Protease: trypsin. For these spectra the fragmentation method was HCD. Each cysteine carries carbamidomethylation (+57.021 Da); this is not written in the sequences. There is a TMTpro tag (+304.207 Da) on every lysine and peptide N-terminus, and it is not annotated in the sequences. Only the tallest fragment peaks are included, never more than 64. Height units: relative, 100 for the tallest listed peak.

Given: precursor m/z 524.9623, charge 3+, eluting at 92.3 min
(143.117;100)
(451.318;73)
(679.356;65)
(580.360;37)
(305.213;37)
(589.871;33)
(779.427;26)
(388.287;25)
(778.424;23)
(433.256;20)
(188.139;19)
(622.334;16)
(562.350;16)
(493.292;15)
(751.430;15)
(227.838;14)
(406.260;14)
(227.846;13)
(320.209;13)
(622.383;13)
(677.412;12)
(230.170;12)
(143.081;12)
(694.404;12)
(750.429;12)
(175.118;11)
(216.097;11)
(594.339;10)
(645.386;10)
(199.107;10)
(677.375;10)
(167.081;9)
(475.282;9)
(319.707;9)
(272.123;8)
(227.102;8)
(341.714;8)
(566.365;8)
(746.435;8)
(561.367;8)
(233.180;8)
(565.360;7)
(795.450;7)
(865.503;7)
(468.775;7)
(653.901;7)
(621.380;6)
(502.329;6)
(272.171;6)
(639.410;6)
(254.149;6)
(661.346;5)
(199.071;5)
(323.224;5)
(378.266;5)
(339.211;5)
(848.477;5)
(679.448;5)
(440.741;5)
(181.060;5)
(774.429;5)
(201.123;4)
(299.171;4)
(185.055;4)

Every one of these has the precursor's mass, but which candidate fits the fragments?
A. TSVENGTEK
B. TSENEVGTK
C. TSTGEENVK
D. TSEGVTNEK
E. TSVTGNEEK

Candidate D: TSEGVTNEK.

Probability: 0.99
Matched peaks: tag ion at 305.213, a1 at 378.266, b1 at 406.260, y1 at 451.318, b2-18 at 475.282, b2 at 493.292, y2-18 at 562.350, y2 at 580.360, a3 at 594.339, b3 at 622.334, b4-18 at 661.346, y3-17 at 677.375, b4 at 679.356, y3 at 694.404, a5 at 750.429, b5 at 778.424, y4 at 795.450